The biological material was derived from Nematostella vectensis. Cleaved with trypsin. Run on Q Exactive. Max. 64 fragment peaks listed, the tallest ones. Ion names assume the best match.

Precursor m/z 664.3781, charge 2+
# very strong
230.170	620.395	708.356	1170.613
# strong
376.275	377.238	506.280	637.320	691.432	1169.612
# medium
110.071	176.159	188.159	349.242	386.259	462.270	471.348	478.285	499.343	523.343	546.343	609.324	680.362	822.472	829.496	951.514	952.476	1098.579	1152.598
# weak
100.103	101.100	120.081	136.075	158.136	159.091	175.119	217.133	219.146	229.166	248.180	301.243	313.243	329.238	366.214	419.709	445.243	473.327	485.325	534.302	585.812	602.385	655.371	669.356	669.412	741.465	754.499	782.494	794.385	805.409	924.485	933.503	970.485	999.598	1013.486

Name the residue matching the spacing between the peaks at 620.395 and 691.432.
The gap amounts to 71.037; the matching residue is alanine (A) at residue mass 71.037.

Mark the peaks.
376.275 y1 +K[+229.1629], 523.343 y2 +F, 620.395 y3 +P, 691.432 y4 +A, 822.472 y5 +M, 951.514 y6 +E, 377.238 b1 +[+229.1629]-F, 506.280 b2 +E, 637.320 b3 +M, 708.356 b4 +A, 805.409 b5 +P, 952.476 b6 +F, 602.385 y3-H2O, 933.503 y6-H2O, 349.242 a1, 478.285 a2, 609.324 a3, 680.362 a4, 924.485 a6, 655.371 p-H2O(2+), 120.081 imm(F), 230.170 whole tag

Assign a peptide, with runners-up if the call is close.
1. [+229.1629]-FEMAPFK[+229.1629] - 0.99

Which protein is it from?
Uncharacterized protein (NEMVEDRAFT_v1g241554, A7RYG1), residues 734 to 740.

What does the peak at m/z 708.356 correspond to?
What appears at m/z 708.356 is b4, namely the first 4 residues (FEMA), charge 1+.

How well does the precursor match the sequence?
Theory gives m/z 664.3779; the error is then +0.4 ppm.